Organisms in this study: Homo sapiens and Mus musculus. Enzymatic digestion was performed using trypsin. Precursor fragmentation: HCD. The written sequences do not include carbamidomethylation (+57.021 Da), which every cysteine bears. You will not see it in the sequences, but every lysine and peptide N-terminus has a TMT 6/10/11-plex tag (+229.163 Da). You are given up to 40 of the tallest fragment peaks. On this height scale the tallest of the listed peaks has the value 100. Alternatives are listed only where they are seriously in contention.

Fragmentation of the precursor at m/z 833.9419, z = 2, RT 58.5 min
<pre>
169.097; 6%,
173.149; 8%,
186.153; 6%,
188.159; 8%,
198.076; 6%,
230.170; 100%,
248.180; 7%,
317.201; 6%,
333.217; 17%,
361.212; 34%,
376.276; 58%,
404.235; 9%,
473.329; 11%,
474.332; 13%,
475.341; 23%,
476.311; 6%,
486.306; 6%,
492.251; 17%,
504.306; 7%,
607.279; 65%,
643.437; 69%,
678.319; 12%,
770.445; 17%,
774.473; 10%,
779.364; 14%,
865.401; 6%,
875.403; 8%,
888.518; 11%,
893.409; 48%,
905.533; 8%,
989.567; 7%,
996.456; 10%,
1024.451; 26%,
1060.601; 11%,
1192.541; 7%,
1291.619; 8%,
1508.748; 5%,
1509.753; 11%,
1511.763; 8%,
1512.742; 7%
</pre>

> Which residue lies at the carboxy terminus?
Lysine (K).

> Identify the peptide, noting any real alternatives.
1. MMDATNMPAVK (0.99)

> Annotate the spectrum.
internal PA: 169.097
intact tag: 230.170
a1: 333.217
b1: 361.212
y1: 376.276
y2: 475.341
b2: 492.251
b3: 607.279
y4: 643.437
b4: 678.319
y5: 774.473
b5: 779.364
b6-H2O: 875.403
y6: 888.518
b6: 893.409
y7: 989.567
a7: 996.456
b7: 1024.451
y8: 1060.601
b9: 1192.541
b10: 1291.619